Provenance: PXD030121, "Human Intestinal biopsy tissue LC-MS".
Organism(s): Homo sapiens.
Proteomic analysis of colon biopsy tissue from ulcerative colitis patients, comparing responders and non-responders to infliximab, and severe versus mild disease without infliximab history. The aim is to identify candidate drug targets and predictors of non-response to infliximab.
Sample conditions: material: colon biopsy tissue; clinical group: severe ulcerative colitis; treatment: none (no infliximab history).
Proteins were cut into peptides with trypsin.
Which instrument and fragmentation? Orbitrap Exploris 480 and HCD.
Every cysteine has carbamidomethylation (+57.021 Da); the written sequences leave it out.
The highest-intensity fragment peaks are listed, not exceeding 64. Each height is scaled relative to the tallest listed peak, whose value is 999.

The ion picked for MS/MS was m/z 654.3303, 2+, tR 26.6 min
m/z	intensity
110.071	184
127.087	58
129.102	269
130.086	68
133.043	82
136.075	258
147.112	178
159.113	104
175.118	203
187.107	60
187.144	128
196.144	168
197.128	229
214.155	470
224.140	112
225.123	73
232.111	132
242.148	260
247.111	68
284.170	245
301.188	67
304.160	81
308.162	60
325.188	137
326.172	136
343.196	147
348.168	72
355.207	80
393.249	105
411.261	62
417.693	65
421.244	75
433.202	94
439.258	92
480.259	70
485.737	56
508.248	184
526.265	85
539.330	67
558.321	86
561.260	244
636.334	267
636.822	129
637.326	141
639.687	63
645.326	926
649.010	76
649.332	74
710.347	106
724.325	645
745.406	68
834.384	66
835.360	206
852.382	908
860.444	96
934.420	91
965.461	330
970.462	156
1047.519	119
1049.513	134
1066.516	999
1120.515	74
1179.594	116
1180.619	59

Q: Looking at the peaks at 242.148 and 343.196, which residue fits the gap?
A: It works out to 101.048, which fits threonine (T) (residue mass 101.048).

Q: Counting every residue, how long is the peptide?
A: Number of residues: 10.

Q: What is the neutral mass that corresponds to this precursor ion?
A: 1306.646 Da, where the mass equals 2 times (m/z − 1.00728).

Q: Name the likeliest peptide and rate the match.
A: QLTIQYQEER - very high, 99%

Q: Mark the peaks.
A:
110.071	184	none
127.087	58	none
129.102	269	none
130.086	68	none
133.043	82	none
136.075	258	Imm-Y
147.112	178	none
159.113	104	none
175.118	203	y1+
187.107	60	none
187.144	128	none
196.144	168	none
197.128	229	none
214.155	470	a2+
224.140	112	b2-H2O+
225.123	73	b2-NH3+
232.111	132	none
242.148	260	b2+
247.111	68	none
284.170	245	none
301.188	67	none
304.160	81	y2+
308.162	60	none
325.188	137	b3-H2O+
326.172	136	b3-NH3+
343.196	147	b3+
348.168	72	none
355.207	80	none
393.249	105	none
411.261	62	none
417.693	65	y6-H2O++
421.244	75	none
433.202	94	y3+
439.258	92	none
480.259	70	none
485.737	56	none
508.248	184	none
526.265	85	none
539.330	67	none
558.321	86	none
561.260	244	y4+
636.334	267	none
636.822	129	none
637.326	141	none
639.687	63	none
645.326	926	precursor-H2O++
649.010	76	none
649.332	74	none
710.347	106	none
724.325	645	y5+
745.406	68	none
834.384	66	none
835.360	206	y6-NH3+
852.382	908	y6+
860.444	96	none
934.420	91	none
965.461	330	y7+
970.462	156	none
1047.519	119	none
1049.513	134	none
1066.516	999	y8+
1120.515	74	none
1179.594	116	y9+
1180.619	59	none

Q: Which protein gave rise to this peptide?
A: Tyrosine-protein phosphatase non-receptor type 7 (PTPN7, P35236), residues 235 to 244.

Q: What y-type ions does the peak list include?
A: y1, y2, y3, y4, y5, y6, y7, y8 and y9.